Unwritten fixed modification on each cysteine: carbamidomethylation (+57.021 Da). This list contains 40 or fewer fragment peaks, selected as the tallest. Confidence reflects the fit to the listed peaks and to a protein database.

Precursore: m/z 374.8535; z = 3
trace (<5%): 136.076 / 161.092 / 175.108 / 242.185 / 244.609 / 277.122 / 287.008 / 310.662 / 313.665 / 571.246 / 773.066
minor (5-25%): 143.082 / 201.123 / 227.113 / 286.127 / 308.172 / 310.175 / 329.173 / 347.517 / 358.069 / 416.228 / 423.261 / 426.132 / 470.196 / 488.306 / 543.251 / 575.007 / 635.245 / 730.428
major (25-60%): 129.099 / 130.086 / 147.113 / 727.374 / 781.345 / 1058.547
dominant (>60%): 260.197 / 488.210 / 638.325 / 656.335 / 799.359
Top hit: SREDM(ox)IDIK
Chance of being right: 99%
Other possibilities: none
Molecular formula: C45H79N13O18S | Theoretical neutral mass: 1121.5387 Da | Precursor error: -0.0 ppm | Share of listed intensity explained: 46%
Peak labels: 488.210 b(4); 799.359 b(7)-CH4SO; 260.197 y(2); 147.113 y(1); 130.086 y(1)-NH3; 635.245 b(5); 227.113 b(2)-NH3; 470.196 b(4)-H2O; 488.306 y(4); 244.609 b(4)++; 242.185 y(2)-H2O; 571.246 b(5)-CH4SO

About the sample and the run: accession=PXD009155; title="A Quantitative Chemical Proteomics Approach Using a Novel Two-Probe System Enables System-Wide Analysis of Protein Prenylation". Species listed for the study: Homo sapiens and Mus musculus. Proteins were subjected to digestion with trypsin. Which instrument? Q Exactive.